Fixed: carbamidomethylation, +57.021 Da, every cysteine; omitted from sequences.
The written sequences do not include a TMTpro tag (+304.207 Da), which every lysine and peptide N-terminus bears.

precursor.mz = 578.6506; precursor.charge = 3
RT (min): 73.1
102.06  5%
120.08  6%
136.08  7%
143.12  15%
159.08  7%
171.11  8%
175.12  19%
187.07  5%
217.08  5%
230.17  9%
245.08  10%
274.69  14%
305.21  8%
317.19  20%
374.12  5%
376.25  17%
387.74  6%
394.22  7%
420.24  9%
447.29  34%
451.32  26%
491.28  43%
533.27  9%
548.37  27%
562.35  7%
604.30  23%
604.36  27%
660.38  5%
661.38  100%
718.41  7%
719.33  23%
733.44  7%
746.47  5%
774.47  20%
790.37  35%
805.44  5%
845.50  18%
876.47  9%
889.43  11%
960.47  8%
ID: ADIGIAVADATDAAR
Estimated confidence: 99%
Mods: only the fixed ones | Theoretical neutral mass: 1732.9280 Da | Cleavages seen: 12 of 14
Peak labels: internal-IG-CO 143.12, internal-AD-CO 159.08, internal-IG 171.11, y1 175.12, internal-AD 187.07, internal-TD 217.08, cleaved tag 305.21, y3 317.19, b1 376.25, b2 491.28, y5 533.27, y6 604.30, b3 604.36, b4 661.38, y7 719.33, a5 746.47, b5 774.47, y8 790.37, b6 845.50, y9 889.43, y10 960.47

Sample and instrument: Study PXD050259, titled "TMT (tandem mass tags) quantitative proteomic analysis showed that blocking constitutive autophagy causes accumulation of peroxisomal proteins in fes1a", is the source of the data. Material from Arabidopsis thaliana was analysed. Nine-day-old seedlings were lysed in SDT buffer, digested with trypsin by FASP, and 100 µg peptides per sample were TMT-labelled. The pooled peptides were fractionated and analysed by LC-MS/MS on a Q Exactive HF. Sample details: material: seedlings; medium: MS solid medium. Cleaved with trypsin. MS/MS on Q Exactive HF, fragmentation by HCD.